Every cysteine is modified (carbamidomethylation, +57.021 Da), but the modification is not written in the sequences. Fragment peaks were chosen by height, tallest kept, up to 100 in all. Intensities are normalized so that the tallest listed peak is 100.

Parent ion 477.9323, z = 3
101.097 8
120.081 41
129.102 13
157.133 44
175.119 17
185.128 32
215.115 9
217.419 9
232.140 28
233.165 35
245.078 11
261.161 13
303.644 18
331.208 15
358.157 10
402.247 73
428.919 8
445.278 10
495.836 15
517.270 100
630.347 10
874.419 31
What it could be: {"AIIFIDEIDAVGR": "99%"}
PTMs: none; Elemental formula: C65H106N16O20; Intensity explained: 87%; Bonds covered: 9 of 12; Protein: ATP-dependent zinc metalloprotease FtsH (ftsH, A0AAX1K1F0); Organism: Streptococcus mutans; Precursor neutral mass: 1430.775 Da; Residues whose order the peaks leave open: A1-I2, I3-F4, D6-E7
Explained peaks:
- Imm-F, 120.08
- a2, 157.13
- y1, 175.12
- b2, 185.13
- y2-NH3, 215.12
- y2, 232.14
- int. IF-CO, 233.17
- int. DE, 245.08
- int. IF, 261.16
- y3, 331.21
- int. IDE, 358.16
- y4, 402.25
- b4, 445.28
- y5, 517.27
- y6, 630.35
- y8, 874.42

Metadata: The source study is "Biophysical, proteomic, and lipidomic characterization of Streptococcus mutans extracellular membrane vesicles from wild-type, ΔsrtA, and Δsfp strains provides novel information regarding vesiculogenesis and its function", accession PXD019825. The analysed material came from Streptococcus mutans serotype C. The sample: material: cytoplasmic membrane; medium: Terleckyj defined medium; genotype: srtA deletion. Protease: trypsin. Instrument for these spectra: Q Exactive HF.